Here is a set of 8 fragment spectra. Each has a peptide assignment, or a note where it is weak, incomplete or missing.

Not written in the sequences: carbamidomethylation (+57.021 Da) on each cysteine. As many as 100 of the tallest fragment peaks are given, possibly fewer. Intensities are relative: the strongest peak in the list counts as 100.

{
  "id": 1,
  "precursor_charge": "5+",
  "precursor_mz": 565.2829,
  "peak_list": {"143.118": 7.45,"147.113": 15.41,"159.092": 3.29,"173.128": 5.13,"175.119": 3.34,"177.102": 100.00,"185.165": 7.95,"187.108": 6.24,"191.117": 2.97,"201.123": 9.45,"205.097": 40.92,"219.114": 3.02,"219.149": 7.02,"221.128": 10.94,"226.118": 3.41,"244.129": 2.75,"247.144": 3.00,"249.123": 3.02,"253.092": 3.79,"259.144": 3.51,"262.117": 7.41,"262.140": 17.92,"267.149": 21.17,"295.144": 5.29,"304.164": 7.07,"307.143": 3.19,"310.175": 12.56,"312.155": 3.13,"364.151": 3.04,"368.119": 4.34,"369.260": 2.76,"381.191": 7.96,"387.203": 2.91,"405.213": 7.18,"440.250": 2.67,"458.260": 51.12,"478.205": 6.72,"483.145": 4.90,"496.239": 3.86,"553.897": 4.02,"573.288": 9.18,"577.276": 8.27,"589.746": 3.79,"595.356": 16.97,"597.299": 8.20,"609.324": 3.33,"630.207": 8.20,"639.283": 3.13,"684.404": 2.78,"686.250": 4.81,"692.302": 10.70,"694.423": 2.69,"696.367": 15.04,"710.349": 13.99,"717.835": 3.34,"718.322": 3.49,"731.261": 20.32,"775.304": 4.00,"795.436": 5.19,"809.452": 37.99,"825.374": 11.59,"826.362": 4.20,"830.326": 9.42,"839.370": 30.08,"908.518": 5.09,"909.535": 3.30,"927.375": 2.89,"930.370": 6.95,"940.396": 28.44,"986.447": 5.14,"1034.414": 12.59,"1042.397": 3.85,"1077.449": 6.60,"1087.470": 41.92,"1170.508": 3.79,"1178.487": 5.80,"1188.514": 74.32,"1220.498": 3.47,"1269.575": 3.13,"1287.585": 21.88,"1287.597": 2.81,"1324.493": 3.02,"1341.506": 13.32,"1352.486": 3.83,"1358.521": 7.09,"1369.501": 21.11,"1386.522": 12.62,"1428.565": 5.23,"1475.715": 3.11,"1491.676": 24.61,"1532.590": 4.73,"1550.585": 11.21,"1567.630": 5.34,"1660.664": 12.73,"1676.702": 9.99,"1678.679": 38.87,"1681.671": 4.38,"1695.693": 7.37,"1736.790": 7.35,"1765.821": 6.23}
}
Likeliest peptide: no reliable match

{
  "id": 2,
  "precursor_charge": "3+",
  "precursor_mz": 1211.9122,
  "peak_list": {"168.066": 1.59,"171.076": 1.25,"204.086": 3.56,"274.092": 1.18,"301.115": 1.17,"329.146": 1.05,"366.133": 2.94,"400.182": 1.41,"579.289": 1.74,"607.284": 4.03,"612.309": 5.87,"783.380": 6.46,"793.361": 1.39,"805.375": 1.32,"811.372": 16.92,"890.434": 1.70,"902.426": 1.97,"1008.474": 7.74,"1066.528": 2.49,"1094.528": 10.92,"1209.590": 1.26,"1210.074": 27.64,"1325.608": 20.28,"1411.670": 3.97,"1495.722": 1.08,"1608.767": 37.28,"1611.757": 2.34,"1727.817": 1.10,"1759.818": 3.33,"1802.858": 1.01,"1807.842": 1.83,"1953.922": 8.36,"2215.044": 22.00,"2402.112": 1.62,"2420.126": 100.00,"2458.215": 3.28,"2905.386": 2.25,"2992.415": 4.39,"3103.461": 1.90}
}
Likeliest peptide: none found

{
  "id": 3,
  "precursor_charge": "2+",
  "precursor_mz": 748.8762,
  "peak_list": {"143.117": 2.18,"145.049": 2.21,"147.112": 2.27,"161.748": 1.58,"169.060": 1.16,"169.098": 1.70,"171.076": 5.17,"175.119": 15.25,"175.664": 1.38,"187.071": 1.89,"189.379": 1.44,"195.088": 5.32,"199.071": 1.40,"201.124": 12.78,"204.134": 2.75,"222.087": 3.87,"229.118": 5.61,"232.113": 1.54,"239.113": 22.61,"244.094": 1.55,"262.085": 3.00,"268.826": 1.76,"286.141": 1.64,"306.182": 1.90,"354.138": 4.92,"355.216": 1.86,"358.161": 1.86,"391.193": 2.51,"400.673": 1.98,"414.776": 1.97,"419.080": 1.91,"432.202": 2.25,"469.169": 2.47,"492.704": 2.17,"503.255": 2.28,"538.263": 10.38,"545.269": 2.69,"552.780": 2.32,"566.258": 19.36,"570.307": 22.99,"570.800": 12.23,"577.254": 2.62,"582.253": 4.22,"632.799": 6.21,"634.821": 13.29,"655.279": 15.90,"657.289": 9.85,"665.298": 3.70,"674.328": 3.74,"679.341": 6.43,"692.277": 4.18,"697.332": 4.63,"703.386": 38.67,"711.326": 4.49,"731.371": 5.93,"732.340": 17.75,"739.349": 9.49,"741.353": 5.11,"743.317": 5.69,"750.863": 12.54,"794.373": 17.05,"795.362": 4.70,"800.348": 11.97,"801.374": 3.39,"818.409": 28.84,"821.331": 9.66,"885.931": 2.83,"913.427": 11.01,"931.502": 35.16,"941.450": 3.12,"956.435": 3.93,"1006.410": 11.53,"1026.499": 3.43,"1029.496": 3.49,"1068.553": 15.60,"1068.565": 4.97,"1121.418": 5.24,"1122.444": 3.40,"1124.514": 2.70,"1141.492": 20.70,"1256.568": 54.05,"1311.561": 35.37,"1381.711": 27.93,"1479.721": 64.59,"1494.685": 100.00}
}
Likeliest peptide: DLEAHIDSANK(+14.02)NR - 85% or other - 15%
Peak annotations: y1 +R at 175.119; y6 at 703.386; y7 +D at 818.409; y8 +I at 931.502; y9 +H at 1068.553; y10^2+ +A at 570.307; y11^2+ +E at 634.821; y12 +L at 1381.711; b2 +DL at 229.118; b3 +E at 358.161; b5 +AH at 566.258; b6 +I at 679.341; b7 +D at 794.373; b8-H2O^2+ at 432.202; a2 at 201.124; a5 at 538.263

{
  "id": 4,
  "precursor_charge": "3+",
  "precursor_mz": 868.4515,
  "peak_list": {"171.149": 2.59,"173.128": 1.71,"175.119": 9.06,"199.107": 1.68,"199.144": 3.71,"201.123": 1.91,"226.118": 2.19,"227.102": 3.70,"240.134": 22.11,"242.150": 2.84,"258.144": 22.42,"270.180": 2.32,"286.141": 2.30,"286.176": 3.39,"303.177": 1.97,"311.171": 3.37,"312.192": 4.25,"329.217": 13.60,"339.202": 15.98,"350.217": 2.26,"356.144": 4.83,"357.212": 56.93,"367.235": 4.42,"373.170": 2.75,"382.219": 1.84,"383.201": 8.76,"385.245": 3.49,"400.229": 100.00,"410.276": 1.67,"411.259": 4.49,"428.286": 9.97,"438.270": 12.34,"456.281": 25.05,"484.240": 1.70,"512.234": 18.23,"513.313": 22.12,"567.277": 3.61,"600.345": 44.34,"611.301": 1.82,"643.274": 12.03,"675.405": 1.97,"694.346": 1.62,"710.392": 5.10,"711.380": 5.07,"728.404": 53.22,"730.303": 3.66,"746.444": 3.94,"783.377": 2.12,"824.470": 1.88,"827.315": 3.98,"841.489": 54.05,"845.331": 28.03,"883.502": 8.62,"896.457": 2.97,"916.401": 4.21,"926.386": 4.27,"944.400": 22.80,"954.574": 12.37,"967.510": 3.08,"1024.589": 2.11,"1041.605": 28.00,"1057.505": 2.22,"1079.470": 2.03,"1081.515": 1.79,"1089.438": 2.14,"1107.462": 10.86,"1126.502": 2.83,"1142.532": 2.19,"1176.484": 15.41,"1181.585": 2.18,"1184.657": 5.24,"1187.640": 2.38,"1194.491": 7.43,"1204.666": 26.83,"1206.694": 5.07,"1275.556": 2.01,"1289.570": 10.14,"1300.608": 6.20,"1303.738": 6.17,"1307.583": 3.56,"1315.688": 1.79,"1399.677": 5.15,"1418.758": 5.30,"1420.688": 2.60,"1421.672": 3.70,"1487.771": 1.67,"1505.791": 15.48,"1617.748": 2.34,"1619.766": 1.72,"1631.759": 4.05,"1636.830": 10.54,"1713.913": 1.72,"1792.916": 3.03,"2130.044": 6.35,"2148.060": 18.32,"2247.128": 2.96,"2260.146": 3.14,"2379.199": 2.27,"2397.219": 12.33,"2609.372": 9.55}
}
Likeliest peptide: ASVVVPEEK(+27.99)MSDVYSILQSIPQR - 90%
Peak annotations: y1 +R at 175.119; y2 +Q at 303.177; y3 +P at 400.229; y4 +I at 513.313; y5 +S at 600.345; y6 +Q at 728.404; y7 +L at 841.489; y8 +I at 954.574; y9 +S at 1041.605; y10 +Y at 1204.666; y11 +V at 1303.738; y12 +D at 1418.758; y13 +S at 1505.791; y14 +M at 1636.830; y15 +K(+27.99) at 1792.916; y18 +PEE at 2148.060; y19 +V at 2247.128; b3 +ASV at 258.144; b4 +V at 357.212; b5 +V at 456.281; b9 at 967.510; b12 +MSD at 1300.608; b13 +V at 1399.677; y3-H2O at 382.219; y3-NH3 at 383.201; y6-H2O at 710.392; y6-NH3 at 711.380; y10-NH3 at 1187.640; y13-H2O at 1487.771; y18-H2O at 2130.044; b3-H2O at 240.134; b4-H2O at 339.202; b5-H2O at 438.270; b10-NH3 at 1081.515; b15-H2O at 1631.759; a4 at 329.217; a5 at 428.286; internal VV-CO at 171.149; internal SI-CO at 173.128; internal PE-CO at 199.107; internal VV at 199.144; internal SI at 201.123; internal PQ at 226.118; internal PE at 227.102; internal LQ at 242.150; internal EK(+27.99) at 286.141; internal SVV at 286.176; internal PEE at 356.144; internal SVVV at 385.245; internal PEEK(+27.99) at 512.234; internal PEEK(+27.99)M at 643.274; internal PEEK(+27.99)MS at 730.303

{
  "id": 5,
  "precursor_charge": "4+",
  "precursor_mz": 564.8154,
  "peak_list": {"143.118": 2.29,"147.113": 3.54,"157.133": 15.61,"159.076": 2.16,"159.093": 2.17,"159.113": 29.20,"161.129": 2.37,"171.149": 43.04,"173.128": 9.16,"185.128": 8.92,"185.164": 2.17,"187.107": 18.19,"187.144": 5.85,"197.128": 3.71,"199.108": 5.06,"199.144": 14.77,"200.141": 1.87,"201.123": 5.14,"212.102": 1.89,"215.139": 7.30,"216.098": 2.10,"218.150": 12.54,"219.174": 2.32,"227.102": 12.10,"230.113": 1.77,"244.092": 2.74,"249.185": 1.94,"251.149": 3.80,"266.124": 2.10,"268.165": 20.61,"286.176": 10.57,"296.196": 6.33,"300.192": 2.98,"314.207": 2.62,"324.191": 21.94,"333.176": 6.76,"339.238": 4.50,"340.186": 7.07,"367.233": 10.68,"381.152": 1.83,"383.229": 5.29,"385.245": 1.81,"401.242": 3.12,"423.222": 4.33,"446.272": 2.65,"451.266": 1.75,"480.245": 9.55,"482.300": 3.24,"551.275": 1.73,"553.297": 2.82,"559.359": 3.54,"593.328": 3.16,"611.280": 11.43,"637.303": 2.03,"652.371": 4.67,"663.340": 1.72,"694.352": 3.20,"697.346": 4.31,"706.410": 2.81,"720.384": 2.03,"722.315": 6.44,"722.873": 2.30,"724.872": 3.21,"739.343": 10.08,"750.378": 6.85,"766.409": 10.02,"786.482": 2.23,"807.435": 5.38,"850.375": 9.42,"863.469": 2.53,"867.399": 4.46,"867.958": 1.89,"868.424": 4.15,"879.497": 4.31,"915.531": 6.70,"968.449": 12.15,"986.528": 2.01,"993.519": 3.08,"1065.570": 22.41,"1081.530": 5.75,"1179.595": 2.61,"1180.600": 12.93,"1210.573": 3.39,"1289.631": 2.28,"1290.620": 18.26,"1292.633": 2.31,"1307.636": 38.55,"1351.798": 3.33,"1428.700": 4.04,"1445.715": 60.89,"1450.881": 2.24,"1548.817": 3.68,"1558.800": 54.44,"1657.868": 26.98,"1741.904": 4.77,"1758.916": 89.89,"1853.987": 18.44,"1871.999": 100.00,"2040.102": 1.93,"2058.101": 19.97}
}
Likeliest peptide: VVSVLTVLHQDWLNGK(+14.02)EYK(+14.02) - 75% or VVSVLTVLHQDWLNGKE(+14.02)YK(+14.02) - 15%
Same sequence; the site is what is uncertain.
Peak annotations (top candidate): y1 +K(+14.02) at 161.129; y2 +Y at 324.191; y5 +GK(+14.02)E at 652.371; y6 +N at 766.409; y7 +L at 879.497; y8 +W at 1065.570; y9 +D at 1180.600; y11 +HQ at 1445.715; y12 +L at 1558.800; y13 +V at 1657.868; y13^3+ at 553.297; y14 +T at 1758.916; y15 +L at 1871.999; y17 +SV at 2058.101; b2 +VV at 199.144; b3 +S at 286.176; b4 +V at 385.245; y1-H2O at 143.118; y11-NH3 at 1428.700; y14-NH3 at 1741.904; y15-H2O at 1853.987; y17-H2O at 2040.102; b3-H2O at 268.165; b4-H2O at 367.233; a2 at 171.149; internal VS-CO at 159.113; internal TV-CO at 173.128; internal VS at 187.107; internal LT-CO at 187.144; internal LT-H2O at 197.128; internal GK(+14.02) at 200.141; internal TV at 201.123; internal LT at 215.139; internal QD-CO at 216.098; internal QD at 244.092; internal LH at 251.149; internal HQ at 266.124; internal VLT-H2O at 296.196; internal SVL at 300.192; internal VLT at 314.207; internal HQD at 381.152; internal SVLT at 401.242; internal TVLH at 451.266; imm W at 159.093

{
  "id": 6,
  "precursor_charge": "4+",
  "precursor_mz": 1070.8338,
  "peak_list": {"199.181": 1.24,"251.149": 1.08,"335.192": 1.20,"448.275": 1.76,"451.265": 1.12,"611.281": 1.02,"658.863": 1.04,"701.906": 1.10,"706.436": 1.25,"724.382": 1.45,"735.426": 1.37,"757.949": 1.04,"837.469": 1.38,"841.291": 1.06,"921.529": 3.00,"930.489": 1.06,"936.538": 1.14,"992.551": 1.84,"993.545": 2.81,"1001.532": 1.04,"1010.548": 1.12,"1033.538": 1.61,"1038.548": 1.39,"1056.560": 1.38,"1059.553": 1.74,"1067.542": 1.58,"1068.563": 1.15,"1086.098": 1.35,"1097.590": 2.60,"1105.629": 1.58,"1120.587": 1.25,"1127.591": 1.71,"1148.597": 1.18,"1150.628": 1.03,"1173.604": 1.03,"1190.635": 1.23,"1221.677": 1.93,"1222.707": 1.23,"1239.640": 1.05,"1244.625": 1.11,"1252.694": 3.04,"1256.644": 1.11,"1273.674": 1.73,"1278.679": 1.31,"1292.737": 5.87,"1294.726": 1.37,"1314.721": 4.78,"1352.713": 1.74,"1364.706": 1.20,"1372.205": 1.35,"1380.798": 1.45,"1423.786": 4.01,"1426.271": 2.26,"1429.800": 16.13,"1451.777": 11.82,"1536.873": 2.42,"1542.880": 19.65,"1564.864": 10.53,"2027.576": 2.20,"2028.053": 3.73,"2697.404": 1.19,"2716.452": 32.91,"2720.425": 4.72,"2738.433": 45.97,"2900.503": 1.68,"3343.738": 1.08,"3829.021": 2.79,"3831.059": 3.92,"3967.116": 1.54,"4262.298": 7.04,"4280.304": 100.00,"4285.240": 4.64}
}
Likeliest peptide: LLSHCLLVTLAAHLPAEFTPAVHASLDKFLASVSTVLTSK, carrying a sodium ion in place of a proton (+21.982 Da) at an undetermined site - 40% or other - 60%
Peak annotations: y3 +TSK at 335.192; y4 +L at 448.275; y7 +STV at 735.426; y9 +SV at 921.529; y10 +A at 992.551; y11 +L at 1105.629; y12 +F at 1252.694; y13 +K at 1380.798; y21^2+ at 1086.098; y26 at 2738.433; y27^2+ +L at 1426.271; y37 at 3967.116; y38^2+ +S at 2027.576; b4 at 451.265; b6 +CL at 724.382; b7 +L at 837.469; b8 +V at 936.538; b12 at 1292.737; b13 +H at 1429.800; b14 +L at 1542.880; b27 at 2900.503; b31^3+ at 1120.587; y19-NH3^2+ at 993.545; y26-H2O at 2720.425; a2 at 199.181; prec at 4280.304

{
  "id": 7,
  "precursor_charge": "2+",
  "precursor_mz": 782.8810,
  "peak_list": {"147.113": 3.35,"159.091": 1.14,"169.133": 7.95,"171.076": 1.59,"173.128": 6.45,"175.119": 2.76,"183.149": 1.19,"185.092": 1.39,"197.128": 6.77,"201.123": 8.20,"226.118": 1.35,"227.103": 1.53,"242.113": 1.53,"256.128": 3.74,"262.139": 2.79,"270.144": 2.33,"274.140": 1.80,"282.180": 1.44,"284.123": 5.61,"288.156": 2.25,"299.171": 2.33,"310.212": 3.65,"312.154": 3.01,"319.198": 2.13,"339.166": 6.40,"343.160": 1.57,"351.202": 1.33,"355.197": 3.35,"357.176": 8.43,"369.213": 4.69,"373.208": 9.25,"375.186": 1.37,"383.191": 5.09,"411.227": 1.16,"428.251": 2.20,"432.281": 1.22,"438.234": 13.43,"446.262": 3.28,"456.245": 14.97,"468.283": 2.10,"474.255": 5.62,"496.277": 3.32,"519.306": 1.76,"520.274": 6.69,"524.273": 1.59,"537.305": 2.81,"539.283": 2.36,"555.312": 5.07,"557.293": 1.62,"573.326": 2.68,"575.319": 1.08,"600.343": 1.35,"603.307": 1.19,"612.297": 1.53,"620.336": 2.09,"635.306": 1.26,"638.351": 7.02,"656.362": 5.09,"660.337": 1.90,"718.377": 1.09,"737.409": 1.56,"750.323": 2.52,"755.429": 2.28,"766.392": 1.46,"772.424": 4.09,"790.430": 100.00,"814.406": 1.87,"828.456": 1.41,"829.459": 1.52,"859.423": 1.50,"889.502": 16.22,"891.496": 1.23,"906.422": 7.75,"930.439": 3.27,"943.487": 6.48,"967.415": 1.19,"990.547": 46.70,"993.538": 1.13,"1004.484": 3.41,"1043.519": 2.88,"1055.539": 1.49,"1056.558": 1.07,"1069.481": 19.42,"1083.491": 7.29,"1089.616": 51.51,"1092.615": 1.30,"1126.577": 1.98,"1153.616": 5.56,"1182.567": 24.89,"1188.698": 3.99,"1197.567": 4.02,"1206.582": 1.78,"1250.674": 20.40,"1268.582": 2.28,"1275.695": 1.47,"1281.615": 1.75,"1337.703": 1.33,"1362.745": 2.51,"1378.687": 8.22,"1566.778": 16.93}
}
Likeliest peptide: ADPVLYK(+27.99)DDFPEK - 90%
Peak annotations: y1 +K at 147.113; y3 +PE at 373.208; y4 +F at 520.274; y5 +D at 635.306; y6 +D at 750.323; y7 +K(+27.99) at 906.422; y8 +Y at 1069.481; y9 +L at 1182.567; y10 +V at 1281.615; y11 +P at 1378.687; b3 +ADP at 284.123; b4 +V at 383.191; b5 +L at 496.277; y3-H2O at 355.197; a3 at 256.128; a5 at 468.283

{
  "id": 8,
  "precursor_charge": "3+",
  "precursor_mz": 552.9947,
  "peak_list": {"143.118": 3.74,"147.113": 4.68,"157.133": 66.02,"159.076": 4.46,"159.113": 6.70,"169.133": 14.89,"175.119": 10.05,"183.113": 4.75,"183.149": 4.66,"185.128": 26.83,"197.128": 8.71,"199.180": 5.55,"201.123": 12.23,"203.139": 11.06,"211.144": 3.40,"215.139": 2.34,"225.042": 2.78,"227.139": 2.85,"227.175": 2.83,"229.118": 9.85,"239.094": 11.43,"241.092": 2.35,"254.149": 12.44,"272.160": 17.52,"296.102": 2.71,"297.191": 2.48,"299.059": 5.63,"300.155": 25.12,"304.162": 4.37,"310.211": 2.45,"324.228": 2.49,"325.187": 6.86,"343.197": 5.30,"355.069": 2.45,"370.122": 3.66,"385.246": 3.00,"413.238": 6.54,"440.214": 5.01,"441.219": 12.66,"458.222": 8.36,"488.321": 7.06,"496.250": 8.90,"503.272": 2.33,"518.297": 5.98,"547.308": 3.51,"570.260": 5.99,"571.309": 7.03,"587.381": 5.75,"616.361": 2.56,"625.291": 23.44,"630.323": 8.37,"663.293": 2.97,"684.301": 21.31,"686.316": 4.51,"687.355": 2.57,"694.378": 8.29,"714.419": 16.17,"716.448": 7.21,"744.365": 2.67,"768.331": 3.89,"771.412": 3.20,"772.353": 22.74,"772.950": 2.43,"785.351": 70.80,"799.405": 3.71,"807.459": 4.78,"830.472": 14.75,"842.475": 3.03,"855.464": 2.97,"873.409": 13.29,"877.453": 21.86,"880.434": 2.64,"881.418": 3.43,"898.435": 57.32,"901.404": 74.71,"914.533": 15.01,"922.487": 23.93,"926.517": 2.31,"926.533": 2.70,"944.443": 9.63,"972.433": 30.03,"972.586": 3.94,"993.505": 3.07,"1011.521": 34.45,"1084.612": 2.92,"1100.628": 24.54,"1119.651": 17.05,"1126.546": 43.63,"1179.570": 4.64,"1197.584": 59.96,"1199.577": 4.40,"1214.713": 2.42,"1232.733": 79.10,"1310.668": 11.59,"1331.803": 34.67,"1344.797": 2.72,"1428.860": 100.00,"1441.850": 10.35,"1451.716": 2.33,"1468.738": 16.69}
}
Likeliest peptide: LDPVLFK(+14.02)DQVSILR - 90%
Peak annotations: y1 +R at 175.119; y4 +SIL at 488.321; y5 +V at 587.381; y7 +DQ at 830.472; y8 +K(+14.02) at 972.586; y9 +F at 1119.651; y10 +L at 1232.733; y11 +V at 1331.803; y12 +P at 1428.860; b2 +LD at 229.118; a2 at 201.123; internal PVL at 310.211; internal LFK(+14.02)D at 518.297; internal PVLFK(+14.02)D at 714.419

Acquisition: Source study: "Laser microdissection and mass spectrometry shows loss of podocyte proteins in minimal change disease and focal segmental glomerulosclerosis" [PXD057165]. Organism(s): Homo sapiens. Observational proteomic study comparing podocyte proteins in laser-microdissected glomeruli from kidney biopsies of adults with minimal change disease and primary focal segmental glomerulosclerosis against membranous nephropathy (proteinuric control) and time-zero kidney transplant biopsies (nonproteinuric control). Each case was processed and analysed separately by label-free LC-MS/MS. FFPE kidney sections on PEN slides, deparaffinized; glomeruli laser-microdissected; proteins extracted by heating at 98°C in Tris/zwittergent, reduced with TCEP, alkylated with iodoacetamide, digested with trypsin/LysC; label-free LC-MS/MS on Q Exactive. Experimental condition: material: kidney glomeruli (laser-microdissected, FFPE biopsy); clinical group: membranous nephropathy. The proteins were cleaved with trypsin. Instrument = Q Exactive.